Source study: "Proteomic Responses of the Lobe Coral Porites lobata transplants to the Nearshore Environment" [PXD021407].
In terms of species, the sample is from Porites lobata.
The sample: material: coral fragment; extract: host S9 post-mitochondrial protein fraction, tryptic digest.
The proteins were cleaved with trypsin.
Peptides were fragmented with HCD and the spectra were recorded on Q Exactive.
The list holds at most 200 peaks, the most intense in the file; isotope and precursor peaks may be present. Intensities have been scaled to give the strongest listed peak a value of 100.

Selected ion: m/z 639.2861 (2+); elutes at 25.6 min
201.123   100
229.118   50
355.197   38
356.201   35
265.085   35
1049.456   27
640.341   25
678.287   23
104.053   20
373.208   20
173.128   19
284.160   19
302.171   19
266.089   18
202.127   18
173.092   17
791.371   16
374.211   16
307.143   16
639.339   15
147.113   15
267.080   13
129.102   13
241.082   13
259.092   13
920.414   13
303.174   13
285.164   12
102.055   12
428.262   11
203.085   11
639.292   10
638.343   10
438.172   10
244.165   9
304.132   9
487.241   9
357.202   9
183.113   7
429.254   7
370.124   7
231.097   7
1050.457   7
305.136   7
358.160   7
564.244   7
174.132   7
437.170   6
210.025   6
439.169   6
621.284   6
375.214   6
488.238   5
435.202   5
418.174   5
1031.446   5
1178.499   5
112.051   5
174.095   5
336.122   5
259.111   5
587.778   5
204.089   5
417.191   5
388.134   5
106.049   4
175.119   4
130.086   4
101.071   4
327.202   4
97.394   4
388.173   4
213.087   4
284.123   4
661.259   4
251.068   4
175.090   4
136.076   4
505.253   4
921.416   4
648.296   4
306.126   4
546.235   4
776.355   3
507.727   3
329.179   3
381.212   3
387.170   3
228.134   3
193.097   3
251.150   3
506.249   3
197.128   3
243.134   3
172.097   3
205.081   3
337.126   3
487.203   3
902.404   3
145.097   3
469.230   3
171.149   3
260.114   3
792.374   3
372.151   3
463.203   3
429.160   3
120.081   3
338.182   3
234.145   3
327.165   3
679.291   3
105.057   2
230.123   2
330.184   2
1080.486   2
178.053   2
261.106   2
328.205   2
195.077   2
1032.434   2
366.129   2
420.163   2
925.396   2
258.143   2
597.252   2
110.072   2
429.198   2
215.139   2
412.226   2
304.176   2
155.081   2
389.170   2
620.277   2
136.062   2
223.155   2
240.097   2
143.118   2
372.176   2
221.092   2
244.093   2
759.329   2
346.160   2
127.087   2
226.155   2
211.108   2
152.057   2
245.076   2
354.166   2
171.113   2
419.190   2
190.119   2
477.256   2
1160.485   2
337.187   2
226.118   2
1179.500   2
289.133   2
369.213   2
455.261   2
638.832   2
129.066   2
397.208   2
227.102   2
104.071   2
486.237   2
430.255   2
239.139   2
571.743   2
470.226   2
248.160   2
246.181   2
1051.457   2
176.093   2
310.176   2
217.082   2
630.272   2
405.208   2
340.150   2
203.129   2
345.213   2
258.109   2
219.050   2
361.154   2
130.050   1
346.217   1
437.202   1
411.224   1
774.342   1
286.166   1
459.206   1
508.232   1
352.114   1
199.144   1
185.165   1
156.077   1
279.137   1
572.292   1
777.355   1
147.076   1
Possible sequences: {"VEEELNEQC(cam)K": "99%"}
Molecular formula: C51H84N14O22S; Theoretical neutral mass: 1276.5605 Da; Error: -2.3 ppm; Matched intensity: 35%; Taxon: Porites lobata; Order not shown by the fragments: none
Explained peaks: Imm-Q 101.07; Imm-E 102.06; y1-H2O+ 129.10; y1-NH3+ 130.09; y1+ 147.11; a2+ 201.12; a2+ 13C 202.13; a2+ 13C2 203.13; b2-H2O+ 211.11; b2+ 229.12; b2+ 13C 230.12; y2-H2O+ 289.13; y2+ 307.14; b3-H2O+ 340.15; int(EEL-H2O) 354.17; b3+ 358.16; int(EEE-H2O) 370.12; int(NEQ) 372.15; int(EEL) 372.18; int(EEE) 388.13; y3-H2O+ 417.19; y3-NH3+ 418.17; y3+ 435.20; a4+ 459.21; b4+ 487.20; y4-H2O+ 546.24; y4+ 564.24; parent++ 639.29; y5-NH3+ 661.26; y5+ 678.29; y5+ 13C 679.29; y6-NH3+ 774.34; y6+ 791.37; y6+ 13C 792.37; y7-H2O+ 902.40; y7+ 920.41; y7+ 13C 921.42; y8-H2O+ 1031.45; y8-NH3+ 1032.43; y8+ 1049.46; y8+ 13C 1050.46; y8+ 13C2 1051.46; y9-H2O+ 1160.49; y9+ 1178.50; y9+ 13C 1179.50